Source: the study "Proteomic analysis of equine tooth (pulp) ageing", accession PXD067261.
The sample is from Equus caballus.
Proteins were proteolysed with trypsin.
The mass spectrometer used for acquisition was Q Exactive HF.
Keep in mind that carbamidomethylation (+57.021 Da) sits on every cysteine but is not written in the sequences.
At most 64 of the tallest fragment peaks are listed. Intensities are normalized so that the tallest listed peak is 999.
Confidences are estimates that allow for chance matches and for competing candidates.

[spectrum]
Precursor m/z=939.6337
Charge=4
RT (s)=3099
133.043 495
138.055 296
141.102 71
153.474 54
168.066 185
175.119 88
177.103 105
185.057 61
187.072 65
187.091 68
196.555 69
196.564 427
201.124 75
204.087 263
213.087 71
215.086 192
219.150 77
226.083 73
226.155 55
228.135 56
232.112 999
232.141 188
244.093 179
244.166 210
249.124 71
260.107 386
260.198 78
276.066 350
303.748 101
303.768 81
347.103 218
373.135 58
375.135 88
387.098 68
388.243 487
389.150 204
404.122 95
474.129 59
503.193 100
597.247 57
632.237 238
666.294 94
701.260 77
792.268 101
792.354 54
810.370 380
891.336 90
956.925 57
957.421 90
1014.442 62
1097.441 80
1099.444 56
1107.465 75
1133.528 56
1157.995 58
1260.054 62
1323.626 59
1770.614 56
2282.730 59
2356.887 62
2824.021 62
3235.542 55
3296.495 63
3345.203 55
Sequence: CVENECVCDAGFTGEDCSELICPKDCFDRGR (confidence 0.99)
Modifications: only the fixed ones | Chemical formula: C149H231N45O57S6 | Theoretical neutral mass: 3754.4885 Da | Intensity explained: 61% | Backbone bonds with an ion: 15 of 30 | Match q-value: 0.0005 | Protein's organism: Equus caballus | Observed mass: 3754.506 Da | Stretches of unproven order: C1-V2, C8-A10, G11-F12, G14-E15, C17-D25, C26-D28
Peak annotations:
232.112 a2
133.043 a1
388.243 y3
260.107 b2
810.370 y6
276.066 internal CD
632.237 b5
347.103 internal CDA
389.150 b3
232.141 y2
244.093 internal EN
792.268 b6
503.193 b4
404.122 internal NEC
891.336 b7
957.421 y15^2+ iso1
175.119 y1
375.135 internal VCD
1107.465 y18^2+
226.083 internal EN-H2O
249.124 internal FT
187.072 internal DA
1014.442 y16^2+
1260.054 y21^2+
373.135 internal ENE
1157.995 y19^2+
956.925 y15^2+
1133.528 y9-NH3
226.155 internal PK
792.354 y6-H2O